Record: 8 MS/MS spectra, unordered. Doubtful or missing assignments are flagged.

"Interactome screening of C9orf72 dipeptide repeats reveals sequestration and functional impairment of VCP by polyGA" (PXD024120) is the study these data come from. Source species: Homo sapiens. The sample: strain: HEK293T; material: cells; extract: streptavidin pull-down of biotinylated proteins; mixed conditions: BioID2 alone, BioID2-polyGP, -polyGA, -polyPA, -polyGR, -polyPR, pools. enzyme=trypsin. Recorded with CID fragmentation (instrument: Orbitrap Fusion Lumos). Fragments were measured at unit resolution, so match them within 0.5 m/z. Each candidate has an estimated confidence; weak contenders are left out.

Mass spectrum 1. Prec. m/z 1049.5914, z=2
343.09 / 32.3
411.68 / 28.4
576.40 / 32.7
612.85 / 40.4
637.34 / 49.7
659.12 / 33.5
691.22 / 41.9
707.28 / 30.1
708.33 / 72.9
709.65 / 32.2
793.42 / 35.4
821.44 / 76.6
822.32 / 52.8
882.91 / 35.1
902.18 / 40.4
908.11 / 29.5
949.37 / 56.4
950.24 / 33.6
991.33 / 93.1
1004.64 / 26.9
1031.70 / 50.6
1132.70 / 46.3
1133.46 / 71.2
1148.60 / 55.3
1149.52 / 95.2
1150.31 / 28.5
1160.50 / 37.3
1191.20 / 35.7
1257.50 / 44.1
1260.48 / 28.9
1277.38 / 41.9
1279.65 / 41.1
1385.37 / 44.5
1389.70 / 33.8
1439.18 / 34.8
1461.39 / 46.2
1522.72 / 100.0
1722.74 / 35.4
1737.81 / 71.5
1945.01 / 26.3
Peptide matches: {"[+229.1629]-MYLALQ[+0.9840]SLEQDLSK[+229.1629]": 0.65, "[+229.1629]-MYLALQSLEQDLSK[+229.1629] with an M+1 precursor": 0.20}
The 1 Da shift has two readings: isotope or deamidation.
Matched peaks under the best match:
* 576.40 = y3
* 637.34 = b3
* 691.22 = y4
* 708.33 = b4
* 793.42 = a5
* 821.44 = b5
* 1148.60 = y8
* 1260.48 = y9-17
* 1279.65 = b9
* 1389.70 = b10-18
* 1522.72 = b11
* 1722.74 = b13
* 1737.81 = y13

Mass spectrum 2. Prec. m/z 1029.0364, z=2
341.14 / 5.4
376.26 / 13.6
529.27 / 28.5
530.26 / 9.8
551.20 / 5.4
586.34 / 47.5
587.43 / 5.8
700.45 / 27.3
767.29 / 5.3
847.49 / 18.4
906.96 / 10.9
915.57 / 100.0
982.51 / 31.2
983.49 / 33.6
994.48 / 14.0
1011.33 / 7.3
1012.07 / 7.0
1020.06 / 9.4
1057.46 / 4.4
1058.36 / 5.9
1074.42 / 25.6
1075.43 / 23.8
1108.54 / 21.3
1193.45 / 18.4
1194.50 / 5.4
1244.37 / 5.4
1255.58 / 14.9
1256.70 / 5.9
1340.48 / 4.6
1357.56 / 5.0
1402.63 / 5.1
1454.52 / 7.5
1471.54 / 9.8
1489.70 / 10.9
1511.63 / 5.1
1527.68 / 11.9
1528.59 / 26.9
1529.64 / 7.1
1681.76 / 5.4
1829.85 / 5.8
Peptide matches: {"QVPNESFFNFFNPLK[+229.1629]": 0.99}
Matched peaks:
* 376.26 = y1
* 551.20 = b5-17
* 586.34 = y3
* 587.43 = y3+i
* 700.45 = y4
* 847.49 = y5
* 915.57 = y13^2
* 994.48 = y6
* 1020.06 = p-18^2
* 1108.54 = y7
* 1193.45 = b10-17
* 1194.50 = b10-17+i
* 1255.58 = y8
* 1256.70 = y8+i
* 1340.48 = b11-17
* 1357.56 = b11
* 1402.63 = y9
* 1454.52 = b12-17
* 1471.54 = b12
* 1489.70 = y10
* 1681.76 = b14
* 1829.85 = y13

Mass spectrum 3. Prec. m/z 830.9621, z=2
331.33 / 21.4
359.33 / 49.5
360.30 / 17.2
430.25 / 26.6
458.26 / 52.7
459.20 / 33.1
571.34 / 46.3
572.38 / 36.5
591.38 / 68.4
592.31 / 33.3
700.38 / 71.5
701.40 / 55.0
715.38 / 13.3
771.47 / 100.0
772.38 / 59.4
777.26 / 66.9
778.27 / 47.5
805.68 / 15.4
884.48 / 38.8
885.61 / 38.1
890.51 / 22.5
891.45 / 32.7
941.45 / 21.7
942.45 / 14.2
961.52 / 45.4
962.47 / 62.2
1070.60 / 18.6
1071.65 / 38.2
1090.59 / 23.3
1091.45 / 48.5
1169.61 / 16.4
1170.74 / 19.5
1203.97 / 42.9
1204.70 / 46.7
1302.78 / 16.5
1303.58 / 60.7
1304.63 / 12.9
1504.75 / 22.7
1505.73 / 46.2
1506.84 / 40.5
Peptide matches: {"[+229.1629]-EVLEALGEVMVSR": 0.99}
Matched peaks:
* 331.33 = a1
* 359.33 = b1
* 360.30 = b1+i
* 430.25 = a2
* 458.26 = b2
* 571.34 = b3
* 591.38 = y5
* 592.31 = y5+i
* 700.38 = b4
* 771.47 = b5
* 772.38 = b5+i
* 777.26 = y7
* 884.48 = b6
* 890.51 = y8
* 941.45 = b7
* 942.45 = b7+i
* 961.52 = y9
* 1070.60 = b8
* 1090.59 = y10
* 1169.61 = b9
* 1302.78 = y12

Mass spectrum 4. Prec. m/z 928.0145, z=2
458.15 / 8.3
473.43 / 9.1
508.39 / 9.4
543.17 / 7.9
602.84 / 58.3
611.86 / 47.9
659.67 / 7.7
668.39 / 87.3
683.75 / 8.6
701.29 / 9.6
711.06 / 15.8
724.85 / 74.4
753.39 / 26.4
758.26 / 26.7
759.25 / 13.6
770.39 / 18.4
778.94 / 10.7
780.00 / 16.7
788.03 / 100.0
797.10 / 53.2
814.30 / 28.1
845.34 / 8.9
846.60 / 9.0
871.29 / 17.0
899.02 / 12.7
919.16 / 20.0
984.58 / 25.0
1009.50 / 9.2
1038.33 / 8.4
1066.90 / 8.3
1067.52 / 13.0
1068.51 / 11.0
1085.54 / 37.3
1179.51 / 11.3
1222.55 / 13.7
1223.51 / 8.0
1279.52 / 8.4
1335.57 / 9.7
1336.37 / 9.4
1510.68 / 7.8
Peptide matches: {"[+229.1629]-DLENLGLTHLIGSPF": 0.99}
Matched peaks:
* 458.15 = b2
* 611.86 = b9^2
* 668.39 = b10^2
* 701.29 = b4
* 724.85 = b11^2
* 753.39 = b12^2
* 770.39 = y7
* 788.03 = b13-18^2
* 797.10 = b13^2
* 814.30 = b5
* 845.34 = b14^2
* 871.29 = b6 or y8
* 919.16 = p-18^2
* 984.58 = y9 or b7
* 1067.52 = b8-18
* 1085.54 = b8
* 1222.55 = b9
* 1223.51 = b9+i
* 1335.57 = b10
* 1336.37 = b10+i
* 1510.68 = y14

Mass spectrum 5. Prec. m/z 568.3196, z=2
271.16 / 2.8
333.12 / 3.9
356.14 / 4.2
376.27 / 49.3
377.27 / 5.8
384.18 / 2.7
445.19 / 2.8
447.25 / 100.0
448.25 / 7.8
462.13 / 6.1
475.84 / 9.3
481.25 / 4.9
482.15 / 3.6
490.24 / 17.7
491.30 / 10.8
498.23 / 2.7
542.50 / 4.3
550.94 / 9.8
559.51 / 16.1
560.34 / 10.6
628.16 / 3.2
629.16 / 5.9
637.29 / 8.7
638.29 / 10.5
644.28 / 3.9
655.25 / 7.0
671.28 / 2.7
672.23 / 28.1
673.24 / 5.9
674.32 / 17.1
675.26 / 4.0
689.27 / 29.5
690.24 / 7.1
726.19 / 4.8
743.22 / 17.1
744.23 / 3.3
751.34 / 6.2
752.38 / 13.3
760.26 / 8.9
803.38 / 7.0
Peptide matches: {"ANFENLAK[+229.1629]": 0.99}
Matched peaks:
* 333.12 = b3
* 376.27 = y1
* 377.27 = y1+i
* 445.19 = b4-17
* 447.25 = y2
* 448.25 = y2+i
* 462.13 = b4
* 475.84 = y6^2
* 559.51 = p-18^2
* 560.34 = y3
* 671.28 = b6-18
* 672.23 = b6-17
* 673.24 = b6-17+i
* 674.32 = y4
* 675.26 = y4+i
* 689.27 = b6
* 690.24 = b6+i
* 743.22 = b7-17
* 744.23 = b7-17+i
* 760.26 = b7
* 803.38 = y5

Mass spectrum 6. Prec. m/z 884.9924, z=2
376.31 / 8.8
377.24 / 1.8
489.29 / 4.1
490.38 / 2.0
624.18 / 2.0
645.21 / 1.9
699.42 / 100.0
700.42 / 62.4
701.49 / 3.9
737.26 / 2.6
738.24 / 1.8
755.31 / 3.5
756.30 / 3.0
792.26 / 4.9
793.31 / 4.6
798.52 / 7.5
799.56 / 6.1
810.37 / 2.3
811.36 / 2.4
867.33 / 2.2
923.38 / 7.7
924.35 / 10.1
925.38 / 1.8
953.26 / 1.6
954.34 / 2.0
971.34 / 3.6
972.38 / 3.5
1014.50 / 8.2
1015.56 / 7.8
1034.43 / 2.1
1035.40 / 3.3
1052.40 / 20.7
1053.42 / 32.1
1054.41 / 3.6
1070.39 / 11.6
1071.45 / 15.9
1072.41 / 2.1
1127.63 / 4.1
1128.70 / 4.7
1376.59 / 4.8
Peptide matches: {"MFESFIESVPLLK[+229.1629]": 0.99}
Matched peaks:
* 376.31 = y1
* 377.24 = y1+i
* 489.29 = y2
* 624.18 = b5-18
* 699.42 = y4
* 737.26 = b6-18
* 755.31 = b6
* 798.52 = y5
* 810.37 = y12-18^2
* 953.26 = b8-18
* 954.34 = b8-17
* 971.34 = b8
* 1014.50 = y7
* 1052.40 = b9-18
* 1053.42 = b9-17
* 1054.41 = b9-17+i
* 1070.39 = b9
* 1127.63 = y8
* 1376.59 = b12-17

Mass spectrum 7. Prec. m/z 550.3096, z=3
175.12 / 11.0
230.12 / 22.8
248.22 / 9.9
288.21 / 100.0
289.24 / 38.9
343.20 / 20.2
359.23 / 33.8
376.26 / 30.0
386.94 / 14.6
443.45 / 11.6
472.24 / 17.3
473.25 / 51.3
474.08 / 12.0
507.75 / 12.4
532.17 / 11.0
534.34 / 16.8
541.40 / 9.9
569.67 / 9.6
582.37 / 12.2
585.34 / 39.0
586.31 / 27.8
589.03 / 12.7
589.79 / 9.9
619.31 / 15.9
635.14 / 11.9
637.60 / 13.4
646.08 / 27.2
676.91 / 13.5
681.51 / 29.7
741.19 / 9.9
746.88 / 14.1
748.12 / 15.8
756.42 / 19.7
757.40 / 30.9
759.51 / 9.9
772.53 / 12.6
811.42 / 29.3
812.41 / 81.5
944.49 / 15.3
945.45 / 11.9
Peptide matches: {"K[+229.1629]ADVEEEFLALR": 0.85, "another sequence or form": 0.15}
Matched peaks:
* 175.12 = y1
* 288.21 = y2
* 359.23 = y3
* 386.94 = b5^2
* 472.24 = y4
* 619.31 = y5
* 646.08 = b9^2 or y11^2
* 681.51 = b10^2
* 772.53 = b5

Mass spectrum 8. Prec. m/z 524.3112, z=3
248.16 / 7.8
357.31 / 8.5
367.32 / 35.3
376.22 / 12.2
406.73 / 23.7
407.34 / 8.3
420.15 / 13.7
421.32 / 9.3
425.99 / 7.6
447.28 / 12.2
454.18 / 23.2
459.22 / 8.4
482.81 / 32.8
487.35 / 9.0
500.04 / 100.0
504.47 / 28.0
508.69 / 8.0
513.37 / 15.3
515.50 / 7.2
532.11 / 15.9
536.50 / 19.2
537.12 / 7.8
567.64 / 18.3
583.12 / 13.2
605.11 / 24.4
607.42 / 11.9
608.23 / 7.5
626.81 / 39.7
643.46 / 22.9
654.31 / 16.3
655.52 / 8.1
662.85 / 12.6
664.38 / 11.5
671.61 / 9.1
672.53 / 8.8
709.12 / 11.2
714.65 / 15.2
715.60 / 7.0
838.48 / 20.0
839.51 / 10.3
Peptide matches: not identified